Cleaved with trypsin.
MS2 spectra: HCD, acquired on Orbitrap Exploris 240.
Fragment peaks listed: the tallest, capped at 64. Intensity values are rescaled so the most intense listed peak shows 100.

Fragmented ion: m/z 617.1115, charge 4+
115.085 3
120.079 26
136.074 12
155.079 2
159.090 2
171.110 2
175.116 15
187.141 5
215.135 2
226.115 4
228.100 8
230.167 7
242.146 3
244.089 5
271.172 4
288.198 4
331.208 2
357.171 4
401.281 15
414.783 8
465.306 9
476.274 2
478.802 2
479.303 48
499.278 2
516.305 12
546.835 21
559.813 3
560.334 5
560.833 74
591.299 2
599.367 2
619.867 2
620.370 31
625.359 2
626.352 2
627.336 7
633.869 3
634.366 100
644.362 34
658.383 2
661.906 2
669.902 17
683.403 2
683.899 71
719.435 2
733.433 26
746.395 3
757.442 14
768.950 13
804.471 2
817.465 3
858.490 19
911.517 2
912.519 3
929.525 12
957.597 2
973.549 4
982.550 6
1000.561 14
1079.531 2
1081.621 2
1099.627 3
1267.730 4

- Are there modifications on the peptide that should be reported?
  Yes: a TMT 6/10/11-plex tag on the N-terminus and a TMT 6/10/11-plex tag on K2.

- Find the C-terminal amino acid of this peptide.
  R, arginine.

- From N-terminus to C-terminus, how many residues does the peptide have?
  A total of 17 residues.

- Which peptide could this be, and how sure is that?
  (+229.16)-LK(+229.16)QEYFVVAATLQDIIR
Confidence: near certain

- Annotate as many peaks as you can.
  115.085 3 unassigned
120.079 26 immonium F
136.074 12 immonium Y
155.079 2 unassigned
159.090 2 unassigned
171.110 2 int. VA
175.116 15 y1
187.141 5 int. TL-CO
215.135 2 int. TL
226.115 4 unassigned
228.100 8 unassigned
230.167 7 tag ion
242.146 3 int. LQ
244.089 5 int. QD
271.172 4 y2-NH3
288.198 4 y2
331.208 2 unassigned
357.171 4 int. LQD
401.281 15 y3
414.783 8 b3^2
465.306 9 unassigned
476.274 2 unassigned
478.802 2 unassigned
479.303 48 b4^2
499.278 2 y4-NH3
516.305 12 y4
546.835 21 unassigned
559.813 3 unassigned
560.334 5 unassigned
560.833 74 b5^2
591.299 2 unassigned
599.367 2 unassigned
619.867 2 unassigned
620.370 31 unassigned
625.359 2 b6-H2O^2
626.352 2 y5-H2O
627.336 7 y5-NH3
633.869 3 unassigned
634.366 100 b6^2
644.362 34 y5
658.383 2 unassigned
661.906 2 unassigned
669.902 17 unassigned
683.403 2 unassigned
683.899 71 b7^2
719.435 2 unassigned
733.433 26 b8^2
746.395 3 y13-NH3^2
757.442 14 y6
768.950 13 b9^2
804.471 2 b10^2
817.465 3 unassigned
858.490 19 y7
911.517 2 y8-H2O
912.519 3 unassigned
929.525 12 y8
957.597 2 b4
973.549 4 unassigned
982.550 6 y9-H2O
1000.561 14 y9
1079.531 2 unassigned
1081.621 2 y10-H2O
1099.627 3 y10
1267.730 4 b6

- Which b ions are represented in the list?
  b3, b4, b5, b6, b7, b8, b9 and b10.